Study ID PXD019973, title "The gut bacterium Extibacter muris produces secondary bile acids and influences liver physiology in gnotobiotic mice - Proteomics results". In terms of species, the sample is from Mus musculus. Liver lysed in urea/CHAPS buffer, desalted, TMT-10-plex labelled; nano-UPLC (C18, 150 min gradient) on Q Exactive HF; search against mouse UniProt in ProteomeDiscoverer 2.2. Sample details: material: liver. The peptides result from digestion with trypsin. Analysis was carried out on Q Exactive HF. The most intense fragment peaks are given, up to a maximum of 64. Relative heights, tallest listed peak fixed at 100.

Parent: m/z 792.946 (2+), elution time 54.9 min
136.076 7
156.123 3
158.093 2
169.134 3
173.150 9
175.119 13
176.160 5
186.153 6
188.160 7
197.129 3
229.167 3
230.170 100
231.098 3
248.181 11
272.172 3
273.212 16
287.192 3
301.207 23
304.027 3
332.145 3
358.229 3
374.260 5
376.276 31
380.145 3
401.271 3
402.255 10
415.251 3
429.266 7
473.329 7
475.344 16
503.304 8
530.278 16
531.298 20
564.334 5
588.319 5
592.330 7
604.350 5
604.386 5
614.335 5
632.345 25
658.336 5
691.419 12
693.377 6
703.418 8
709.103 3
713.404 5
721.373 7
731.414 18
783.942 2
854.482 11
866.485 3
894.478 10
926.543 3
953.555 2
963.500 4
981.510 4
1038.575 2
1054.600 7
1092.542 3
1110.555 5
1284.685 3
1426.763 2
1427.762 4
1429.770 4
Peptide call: (tmt)-ATETVYSEVK(tmt)
Conf.: secure
Chemical formula: C65[13C]8H119N13[15N]2O23; Calculated mass: 1583.8812 Da; Bonds covered: 9 of 9; Precursor neutral mass: 1583.877 Da; Stretches of unproven order: none
Assigned peaks: 136.076: Y immonium | 230.170: cleaved tag | 231.098: int(TE) | 273.212: a1 | 301.207: b1 | 332.145: int(TET) | 374.260: a2 | 376.276: y1 | 380.145: int(YSE) | 402.255: b2 | 475.344: y2 | 503.304: a3 | 531.298: b3 | 592.330: y8^2 | 604.350: a4 | 604.386: y3 | 614.335: b4-H2O | 632.345: b4 | 691.419: y4 | 703.418: a5 | 713.404: b5-H2O | 731.414: b5 | 783.942: p-H2O^2 | 854.482: y5 | 866.485: a6 | 894.478: b6 | 953.555: y6 | 963.500: b7-H2O | 981.510: b7 | 1054.600: y7 | 1092.542: b8-H2O | 1110.555: b8 | 1284.685: y9